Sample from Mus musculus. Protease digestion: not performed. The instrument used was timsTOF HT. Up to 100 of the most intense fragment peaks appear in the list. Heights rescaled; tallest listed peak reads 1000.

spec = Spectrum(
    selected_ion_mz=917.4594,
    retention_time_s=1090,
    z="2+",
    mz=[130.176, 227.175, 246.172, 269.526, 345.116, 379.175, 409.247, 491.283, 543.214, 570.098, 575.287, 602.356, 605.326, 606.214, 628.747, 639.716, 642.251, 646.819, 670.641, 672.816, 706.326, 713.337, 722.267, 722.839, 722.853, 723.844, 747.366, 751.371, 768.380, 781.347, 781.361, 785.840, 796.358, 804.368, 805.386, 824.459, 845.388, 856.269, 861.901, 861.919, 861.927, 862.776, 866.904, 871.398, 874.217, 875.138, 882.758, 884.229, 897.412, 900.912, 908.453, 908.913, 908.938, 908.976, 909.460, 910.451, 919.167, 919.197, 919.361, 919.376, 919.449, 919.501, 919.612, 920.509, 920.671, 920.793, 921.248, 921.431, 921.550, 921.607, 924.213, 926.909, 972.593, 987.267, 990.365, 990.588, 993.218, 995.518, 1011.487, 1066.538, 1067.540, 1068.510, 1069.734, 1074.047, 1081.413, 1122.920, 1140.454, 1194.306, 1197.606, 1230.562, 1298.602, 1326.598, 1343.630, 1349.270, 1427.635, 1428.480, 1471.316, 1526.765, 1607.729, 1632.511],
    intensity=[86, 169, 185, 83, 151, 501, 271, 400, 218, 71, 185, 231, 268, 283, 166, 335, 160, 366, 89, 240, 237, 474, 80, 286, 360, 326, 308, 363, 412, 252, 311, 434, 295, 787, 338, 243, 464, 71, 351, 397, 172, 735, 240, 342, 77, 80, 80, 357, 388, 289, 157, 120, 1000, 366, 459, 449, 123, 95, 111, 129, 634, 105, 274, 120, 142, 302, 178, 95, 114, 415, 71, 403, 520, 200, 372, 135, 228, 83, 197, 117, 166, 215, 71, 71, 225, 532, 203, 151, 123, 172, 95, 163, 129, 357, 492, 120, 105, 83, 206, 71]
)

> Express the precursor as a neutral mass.
First m/z − 1.00728, then × 2: 1832.904 Da.

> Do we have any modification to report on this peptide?
No reportable modification.

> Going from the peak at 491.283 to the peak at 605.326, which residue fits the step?
A residue mass of 114.043, that of asparagine (N), matches the observed gap of 114.043.

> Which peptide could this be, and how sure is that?
1) LIYTNYENGKNDYVK, probability 99%

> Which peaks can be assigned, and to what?
y3 409.247, y11 1343.630, y12^2+ 722.839, y13 1607.729, y13^2+ 804.368, b2 227.175, b4 491.283, b5 605.326, b6 768.380, b8 1011.487, b9 1068.510, b12^2+ 713.337, y8-H2O 919.449, y11-NH3 1326.598, y12-NH3 1427.635, b6-NH3 751.371, b11-H2O^2+ 646.819, parent-H2O^2+ 908.453, parent-NH3^2+ 908.938

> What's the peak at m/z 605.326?
m/z 605.326 is assigned as b5, that is, the first 5 residues (LIYTN), charge 1+.

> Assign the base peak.
The ion at m/z 908.938 is parent-NH3^2+, corresponding to the whole peptide after loss of ammonia.

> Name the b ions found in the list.
b2, b4, b5, b6, b8, b9 and b12.

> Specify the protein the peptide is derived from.
Glutathione S-transferase P 1 (Gstp1, P19157), residues 107 to 121.